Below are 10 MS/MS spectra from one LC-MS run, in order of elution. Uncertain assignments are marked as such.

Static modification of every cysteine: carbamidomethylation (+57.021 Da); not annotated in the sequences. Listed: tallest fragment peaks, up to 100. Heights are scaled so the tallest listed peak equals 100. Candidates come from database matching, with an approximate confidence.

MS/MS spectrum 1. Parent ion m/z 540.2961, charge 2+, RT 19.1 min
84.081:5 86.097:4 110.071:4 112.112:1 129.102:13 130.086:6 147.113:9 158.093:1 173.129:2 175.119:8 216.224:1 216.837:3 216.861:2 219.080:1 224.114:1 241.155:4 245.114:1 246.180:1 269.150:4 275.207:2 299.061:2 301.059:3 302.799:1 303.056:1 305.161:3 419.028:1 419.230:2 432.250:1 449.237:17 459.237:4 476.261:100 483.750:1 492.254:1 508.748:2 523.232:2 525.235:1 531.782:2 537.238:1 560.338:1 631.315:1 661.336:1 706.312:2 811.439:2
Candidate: [+26.0157]-IENHEGVKK - favoured, 65%
Precursor neutral mass: 1078.578 Da
Explained peaks: 84.081 imm. K-NH3 | 86.097 imm. L/I | 110.071 imm. H | 112.112 a1 | 129.102 y1-H2O | 130.086 y1-NH3 | 147.113 y1 | 241.155 a2 | 269.150 b2 | 275.207 y2 | 531.782 parent-NH3 2+ | 560.338 y5 | 706.312 b6 | 811.439 y7

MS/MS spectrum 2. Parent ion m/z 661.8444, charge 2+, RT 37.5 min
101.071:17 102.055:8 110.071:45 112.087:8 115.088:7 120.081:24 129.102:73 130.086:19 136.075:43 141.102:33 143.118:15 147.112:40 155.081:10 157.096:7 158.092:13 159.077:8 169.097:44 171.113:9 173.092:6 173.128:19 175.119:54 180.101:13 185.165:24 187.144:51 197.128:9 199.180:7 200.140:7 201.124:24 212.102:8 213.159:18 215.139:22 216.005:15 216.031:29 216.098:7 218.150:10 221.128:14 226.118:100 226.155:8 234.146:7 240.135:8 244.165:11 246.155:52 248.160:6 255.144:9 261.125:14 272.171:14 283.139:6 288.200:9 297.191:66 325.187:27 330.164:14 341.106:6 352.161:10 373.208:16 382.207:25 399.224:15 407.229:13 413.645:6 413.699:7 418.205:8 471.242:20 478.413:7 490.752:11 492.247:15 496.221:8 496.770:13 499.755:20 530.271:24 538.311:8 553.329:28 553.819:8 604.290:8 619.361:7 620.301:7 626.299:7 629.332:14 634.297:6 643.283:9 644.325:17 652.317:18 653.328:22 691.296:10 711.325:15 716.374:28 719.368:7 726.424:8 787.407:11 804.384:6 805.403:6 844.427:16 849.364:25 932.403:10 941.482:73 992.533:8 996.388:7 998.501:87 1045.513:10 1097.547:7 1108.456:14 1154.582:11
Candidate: [+26.0157]-AAGVGPGASVGSNPR - probable, 85%
PTMs: an acetaldehyde adduct on the N-terminus; Precursor neutral mass: 1321.674 Da
Explained peaks: 112.087 imm. R-NH3 | 141.102 a2 | 158.092 y1-NH3 | 169.097 b2 | 175.119 y1 | 212.102 GPG internal | 216.098 GAS internal | 226.118 b3 | 255.144 y2-NH3 | 272.171 y2 | 283.139 GPGA internal | 297.191 a4 | 325.187 b4 | 382.207 b5 | 471.242 y10 2+ | 490.752 y11-H2O 2+ | 499.755 y11 2+ | 530.271 y5 | 629.332 y6 | 653.328 parent-NH3 2+ | 716.374 y7 | 787.407 y8 | 844.427 y9 | 941.482 y10 | 998.501 y11 | 1154.582 y13

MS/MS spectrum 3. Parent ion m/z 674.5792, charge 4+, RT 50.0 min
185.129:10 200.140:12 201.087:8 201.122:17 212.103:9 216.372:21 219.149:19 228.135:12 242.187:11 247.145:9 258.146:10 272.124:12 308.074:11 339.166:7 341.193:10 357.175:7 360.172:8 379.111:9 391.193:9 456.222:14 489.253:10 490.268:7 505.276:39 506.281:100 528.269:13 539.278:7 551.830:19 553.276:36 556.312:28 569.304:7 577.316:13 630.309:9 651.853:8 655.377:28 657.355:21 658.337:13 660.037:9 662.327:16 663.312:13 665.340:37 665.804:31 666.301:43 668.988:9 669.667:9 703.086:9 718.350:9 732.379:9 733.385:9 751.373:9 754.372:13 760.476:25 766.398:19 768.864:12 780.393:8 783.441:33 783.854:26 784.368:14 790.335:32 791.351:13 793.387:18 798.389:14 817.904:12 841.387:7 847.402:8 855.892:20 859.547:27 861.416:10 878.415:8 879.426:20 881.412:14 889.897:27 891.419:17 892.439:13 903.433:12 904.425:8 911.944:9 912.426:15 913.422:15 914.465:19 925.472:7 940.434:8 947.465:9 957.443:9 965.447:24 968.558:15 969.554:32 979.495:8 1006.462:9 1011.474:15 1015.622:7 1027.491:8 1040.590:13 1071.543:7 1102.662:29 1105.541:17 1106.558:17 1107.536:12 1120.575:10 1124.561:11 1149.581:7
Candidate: KENALVQMADGSQAQLAM[+15.9949]SHLN[+0.9840]GHK - probable, 95%
PTMs: oxidation on M18 and deamidation on N22; Precursor neutral mass: 2694.288 Da
Explained peaks: 258.146 b2 | 341.193 y3 | 456.222 y4 | 539.278 b5-NH3 | 556.312 b5 | 569.304 y5 | 655.377 b6 | 662.327 y12 2+ | 766.398 b7-NH3 | 783.441 b7 | 793.387 y7 | 798.389 y15 2+ | 855.892 y16 2+ | 891.419 y17 2+ | 914.465 b8 | 940.434 y8 | 1011.474 y9 | 1106.558 y10-H2O | 1107.536 y10-NH3 | 1124.561 y10

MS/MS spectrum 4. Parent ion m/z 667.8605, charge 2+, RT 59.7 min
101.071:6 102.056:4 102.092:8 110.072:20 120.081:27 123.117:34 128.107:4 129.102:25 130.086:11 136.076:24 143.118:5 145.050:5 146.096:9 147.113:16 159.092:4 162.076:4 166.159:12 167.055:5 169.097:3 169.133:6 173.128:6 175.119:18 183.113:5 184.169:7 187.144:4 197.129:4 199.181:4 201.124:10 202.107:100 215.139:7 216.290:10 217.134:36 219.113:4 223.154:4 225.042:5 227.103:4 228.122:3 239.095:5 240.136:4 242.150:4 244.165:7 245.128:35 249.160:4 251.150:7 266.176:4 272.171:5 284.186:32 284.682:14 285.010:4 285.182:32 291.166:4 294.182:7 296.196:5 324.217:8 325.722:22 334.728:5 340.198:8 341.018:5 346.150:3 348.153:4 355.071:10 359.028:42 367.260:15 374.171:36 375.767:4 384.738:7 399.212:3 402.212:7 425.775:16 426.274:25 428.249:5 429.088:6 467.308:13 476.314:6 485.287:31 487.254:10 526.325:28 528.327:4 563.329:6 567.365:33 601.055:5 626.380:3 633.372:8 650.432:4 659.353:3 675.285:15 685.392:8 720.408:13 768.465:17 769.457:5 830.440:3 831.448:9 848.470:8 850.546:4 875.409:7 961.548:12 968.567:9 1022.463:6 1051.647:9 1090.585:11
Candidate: [+26.0157]-FAELQSPNKFK - probable, 85%
PTMs: an acetaldehyde adduct on the N-terminus; Precursor neutral mass: 1333.706 Da
Explained peaks: 101.071 imm. Q | 102.056 imm. E | 120.081 imm. F | 129.102 y1-H2O | 130.086 y1-NH3 | 146.096 a1 | 147.113 y1 | 217.134 a2 | 245.128 b2 | 294.182 y2 | 340.198 PNK internal | 374.171 b3 | 487.254 b4 | 633.372 y5 | 659.353 parent-NH3 2+ | 720.408 y6 | 848.470 y7 | 961.548 y8 | 1090.585 y9

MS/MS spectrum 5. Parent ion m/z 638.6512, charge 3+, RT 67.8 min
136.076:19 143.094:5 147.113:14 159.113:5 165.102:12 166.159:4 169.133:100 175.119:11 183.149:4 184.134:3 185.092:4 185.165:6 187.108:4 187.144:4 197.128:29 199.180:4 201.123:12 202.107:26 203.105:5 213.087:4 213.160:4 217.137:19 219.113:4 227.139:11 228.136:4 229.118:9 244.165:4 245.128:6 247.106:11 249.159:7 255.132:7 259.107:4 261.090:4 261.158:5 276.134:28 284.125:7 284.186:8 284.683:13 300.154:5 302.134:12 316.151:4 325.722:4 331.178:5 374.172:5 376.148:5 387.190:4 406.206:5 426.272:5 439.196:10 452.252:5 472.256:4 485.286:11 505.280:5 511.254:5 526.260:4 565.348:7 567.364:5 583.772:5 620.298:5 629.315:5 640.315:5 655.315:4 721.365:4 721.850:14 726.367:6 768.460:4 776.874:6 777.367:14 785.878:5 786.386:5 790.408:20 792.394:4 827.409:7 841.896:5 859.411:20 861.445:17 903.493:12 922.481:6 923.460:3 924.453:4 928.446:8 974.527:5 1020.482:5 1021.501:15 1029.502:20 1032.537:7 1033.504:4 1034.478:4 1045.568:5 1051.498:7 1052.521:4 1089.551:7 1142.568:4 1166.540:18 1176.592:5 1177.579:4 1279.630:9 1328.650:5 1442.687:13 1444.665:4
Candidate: [+26.0157]-AVFQYIDENQDRYVK - favoured, 80%
Precursor neutral mass: 1912.932 Da
Explained peaks: 136.076 imm. Y | 147.113 y1 | 169.133 a2 | 197.128 b2 | 439.196 FQY internal | 472.256 b4 | 526.260 y8 2+ | 565.348 y4 | 583.772 y9 2+ | 640.315 y10 2+ | 721.850 y11 2+ | 776.874 y12-H2O 2+ | 777.367 y12-NH3 2+ | 785.878 y12 2+ | 786.386 y12 2+ isotope | 859.411 y13 2+ | 922.481 y7 | 1033.504 y8-H2O | 1034.478 y8-NH3 | 1166.540 y9 | 1279.630 y10 | 1442.687 y11

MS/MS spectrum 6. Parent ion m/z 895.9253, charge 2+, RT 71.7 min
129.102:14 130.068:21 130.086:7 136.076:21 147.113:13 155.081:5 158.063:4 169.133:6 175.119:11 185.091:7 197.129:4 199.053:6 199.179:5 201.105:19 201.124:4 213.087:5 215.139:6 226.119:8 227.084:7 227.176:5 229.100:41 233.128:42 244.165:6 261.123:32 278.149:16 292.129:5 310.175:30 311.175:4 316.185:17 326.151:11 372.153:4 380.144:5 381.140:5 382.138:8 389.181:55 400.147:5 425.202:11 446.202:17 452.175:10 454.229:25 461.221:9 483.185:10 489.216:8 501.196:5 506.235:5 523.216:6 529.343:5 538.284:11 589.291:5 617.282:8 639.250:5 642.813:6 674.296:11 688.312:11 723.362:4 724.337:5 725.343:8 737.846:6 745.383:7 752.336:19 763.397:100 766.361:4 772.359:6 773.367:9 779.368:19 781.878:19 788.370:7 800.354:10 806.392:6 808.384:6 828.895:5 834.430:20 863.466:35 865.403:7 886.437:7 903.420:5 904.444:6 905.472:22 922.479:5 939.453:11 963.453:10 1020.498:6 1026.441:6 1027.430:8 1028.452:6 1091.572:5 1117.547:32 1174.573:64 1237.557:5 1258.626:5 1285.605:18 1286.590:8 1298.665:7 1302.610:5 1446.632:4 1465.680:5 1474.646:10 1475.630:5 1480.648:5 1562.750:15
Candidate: [+26.0157]-MAPYQGPDAAPGALDYK - probable, 85%
PTMs: an acetaldehyde adduct on the N-terminus; Precursor neutral mass: 1789.836 Da
Explained peaks: 129.102 y1-H2O | 130.068 a1 | 130.086 y1-NH3 | 136.076 imm. Y | 147.113 y1 | 155.081 GP internal | 158.063 b1 | 185.091 PD-CO internal | 201.105 a2 | 213.087 PD internal | 226.119 APG internal | 229.100 b2 | 233.128 PY-CO internal | 261.123 PY internal | 292.129 YQ internal | 310.175 y2 | 326.151 b3 | 389.181 PYQ internal | 425.202 y3 | 446.202 PYQG internal | 454.229 PGALD internal | 461.221 a4 | 489.216 b4 | 538.284 y4 | 642.813 y13-H2O 2+ | 674.296 b6 | 724.337 y14-H2O 2+ | 745.383 y7-H2O | 763.397 y7 | 773.367 y15-NH3 2+ | 781.878 y15 2+ | 808.384 y16-H2O 2+ | 834.430 y8 | 905.472 y9 | 1020.498 y10 | 1028.452 b10 | 1117.547 y11 | 1174.573 y12 | 1285.605 y13-NH3 | 1465.680 y14 | 1562.750 y15

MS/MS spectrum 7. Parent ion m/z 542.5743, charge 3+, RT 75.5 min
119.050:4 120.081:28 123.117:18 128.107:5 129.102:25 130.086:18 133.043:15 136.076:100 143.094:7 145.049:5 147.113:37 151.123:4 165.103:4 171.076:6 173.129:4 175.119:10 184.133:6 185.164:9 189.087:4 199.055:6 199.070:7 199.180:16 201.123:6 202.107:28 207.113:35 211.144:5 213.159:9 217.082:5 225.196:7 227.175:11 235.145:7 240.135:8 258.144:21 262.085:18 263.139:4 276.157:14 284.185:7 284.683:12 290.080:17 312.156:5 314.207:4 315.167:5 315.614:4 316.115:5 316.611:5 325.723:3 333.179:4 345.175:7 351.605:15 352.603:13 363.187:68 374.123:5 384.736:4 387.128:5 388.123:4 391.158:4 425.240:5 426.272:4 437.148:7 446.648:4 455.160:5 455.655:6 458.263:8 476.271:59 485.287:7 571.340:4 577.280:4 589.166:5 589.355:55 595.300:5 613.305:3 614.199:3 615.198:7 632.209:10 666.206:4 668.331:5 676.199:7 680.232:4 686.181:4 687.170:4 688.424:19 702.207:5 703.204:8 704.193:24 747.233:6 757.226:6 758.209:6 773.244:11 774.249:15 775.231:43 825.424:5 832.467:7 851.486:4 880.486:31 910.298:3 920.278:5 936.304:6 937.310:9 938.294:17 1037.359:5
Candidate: CEFQDAYVLLSEK and an aluminium ion in place of three protons (+23.958 Da), position not fixed by the fragments - probable, 90%
Precursor neutral mass: 1624.701 Da
Explained peaks: 120.081 imm. F | 129.102 y1-H2O | 130.086 y1-NH3 | 133.043 a1 | 136.076 imm. Y | 147.113 y1 | 173.129 LS-CO internal | 185.164 VL-CO internal | 189.087 SE-CO internal | 199.070 SE-H2O internal | 199.180 LL-CO internal | 201.123 LS internal | 213.159 VL internal | 217.082 SE internal | 227.175 LL internal | 235.145 YV-CO internal | 258.144 y2-H2O | 262.085 a2 | 263.139 YV internal | 276.157 y2 | 290.080 b2 | 314.207 LLS internal | 345.175 y3-H2O | 363.187 y3 | 437.148 b3 | 458.263 y4-H2O | 476.271 y4 | 571.340 y5-H2O | 589.355 y5 | 676.199 a5 | 686.181 b5-H2O | 687.170 b5-NH3 | 688.424 y6 | 704.193 b5 | 747.233 a6 | 757.226 b6-H2O | 758.209 b6-NH3 | 775.231 b6 | 851.486 y7 | 910.298 a7 | 920.278 b7-H2O | 938.294 b7 | 1037.359 b8

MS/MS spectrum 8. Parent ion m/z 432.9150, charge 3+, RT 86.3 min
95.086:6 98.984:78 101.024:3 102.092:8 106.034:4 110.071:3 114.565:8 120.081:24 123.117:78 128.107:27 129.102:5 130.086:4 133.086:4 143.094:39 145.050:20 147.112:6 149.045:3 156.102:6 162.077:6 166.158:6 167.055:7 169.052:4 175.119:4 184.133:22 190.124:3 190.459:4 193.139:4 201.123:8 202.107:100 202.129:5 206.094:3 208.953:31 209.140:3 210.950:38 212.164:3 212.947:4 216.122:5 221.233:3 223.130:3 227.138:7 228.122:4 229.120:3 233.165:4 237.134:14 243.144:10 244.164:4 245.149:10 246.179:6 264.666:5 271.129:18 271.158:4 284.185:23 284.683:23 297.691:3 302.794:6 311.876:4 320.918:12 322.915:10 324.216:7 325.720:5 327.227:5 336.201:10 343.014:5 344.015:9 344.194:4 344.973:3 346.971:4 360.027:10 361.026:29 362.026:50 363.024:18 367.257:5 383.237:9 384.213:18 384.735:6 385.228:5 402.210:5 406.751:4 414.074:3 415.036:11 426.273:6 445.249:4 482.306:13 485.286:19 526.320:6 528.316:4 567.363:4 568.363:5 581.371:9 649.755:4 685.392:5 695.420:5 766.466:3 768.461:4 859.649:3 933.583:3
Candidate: [+42.0106]-LDLFANVVHVK - uncertain, 40%
Precursor neutral mass: 1295.723 Da
Explained peaks: 110.071 imm. H | 120.081 imm. F | 128.107 a1 | 129.102 y1-H2O | 130.086 y1-NH3 | 147.112 y1 | 156.102 b1 | 246.179 y2 | 271.129 b2 | 383.237 y3 | 384.213 b3 | 482.306 y4 | 581.371 y5 | 695.420 y6 | 766.466 y7

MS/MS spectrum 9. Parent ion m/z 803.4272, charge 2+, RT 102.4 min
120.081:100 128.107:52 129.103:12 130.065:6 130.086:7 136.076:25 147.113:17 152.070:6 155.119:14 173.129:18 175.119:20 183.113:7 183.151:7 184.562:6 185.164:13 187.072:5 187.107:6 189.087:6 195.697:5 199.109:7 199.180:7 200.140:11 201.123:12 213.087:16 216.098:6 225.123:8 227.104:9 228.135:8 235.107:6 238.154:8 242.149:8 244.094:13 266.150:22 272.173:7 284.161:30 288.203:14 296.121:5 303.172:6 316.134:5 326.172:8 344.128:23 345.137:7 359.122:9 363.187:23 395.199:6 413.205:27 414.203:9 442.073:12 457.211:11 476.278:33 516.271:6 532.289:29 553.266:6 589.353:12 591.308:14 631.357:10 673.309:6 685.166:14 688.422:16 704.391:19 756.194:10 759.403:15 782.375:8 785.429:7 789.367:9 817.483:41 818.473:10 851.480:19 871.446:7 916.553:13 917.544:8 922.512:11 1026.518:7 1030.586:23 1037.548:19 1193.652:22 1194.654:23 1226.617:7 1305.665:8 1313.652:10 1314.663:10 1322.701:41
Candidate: [+42.0106]-IQEYNVLLDTLSR - favoured, 80%
Precursor neutral mass: 1604.840 Da
Explained peaks: 128.107 a1 | 136.076 imm. Y | 175.119 y1 | 266.150 b2-H2O | 284.161 b2 | 395.199 b3-H2O | 413.205 b3 | 476.278 y4 | 591.308 y5 | 704.391 y6 | 789.367 b6 | 817.483 y7 | 916.553 y8 | 1030.586 y9 | 1193.652 y10 | 1194.654 y10 isotope | 1305.665 y11-NH3 | 1322.701 y11

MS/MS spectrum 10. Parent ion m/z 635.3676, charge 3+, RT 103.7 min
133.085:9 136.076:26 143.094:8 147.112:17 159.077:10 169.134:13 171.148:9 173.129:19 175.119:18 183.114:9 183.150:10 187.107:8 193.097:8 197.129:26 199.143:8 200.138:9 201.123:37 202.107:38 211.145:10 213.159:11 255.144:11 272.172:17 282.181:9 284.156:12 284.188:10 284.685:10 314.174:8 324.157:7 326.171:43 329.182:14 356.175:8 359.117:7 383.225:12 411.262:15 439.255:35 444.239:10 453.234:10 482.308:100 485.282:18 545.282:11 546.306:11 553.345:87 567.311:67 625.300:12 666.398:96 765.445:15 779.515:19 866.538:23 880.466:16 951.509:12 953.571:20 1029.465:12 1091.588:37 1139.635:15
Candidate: [+26.0157]-LGEIQVVDASSLLAPLPR - probable, 90%
PTMs: an acetaldehyde adduct on the N-terminus; Precursor neutral mass: 1903.081 Da
Explained peaks: 159.077 AS internal | 169.134 a2 | 171.148 VV-CO internal | 173.129 SL-CO internal | 175.119 y1 | 183.114 SL-H2O internal | 183.150 PL-CO internal | 197.129 b2 | 199.143 VV internal | 201.123 SL internal | 211.145 PL internal | 255.144 y2-NH3 | 272.172 y2 | 282.181 LAP internal | 326.171 b3 | 411.262 a4 | 439.255 b4 | 482.308 y4 | 553.345 y5 | 567.311 b5 | 765.445 b7 | 779.515 y7 | 866.538 y8 | 880.466 b8 | 951.509 b9 | 953.571 y9 | 1139.635 y11

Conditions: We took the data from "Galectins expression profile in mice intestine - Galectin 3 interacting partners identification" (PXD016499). Derived from Mus musculus. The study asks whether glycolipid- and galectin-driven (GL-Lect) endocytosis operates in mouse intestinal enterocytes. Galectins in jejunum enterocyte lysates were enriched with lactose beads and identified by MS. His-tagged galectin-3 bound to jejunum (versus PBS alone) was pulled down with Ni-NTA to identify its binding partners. Sample details: strain: C57BL/6; material: jejunum enterocytes. Cleavage enzyme: trypsin. For these spectra the fragmentation method was HCD.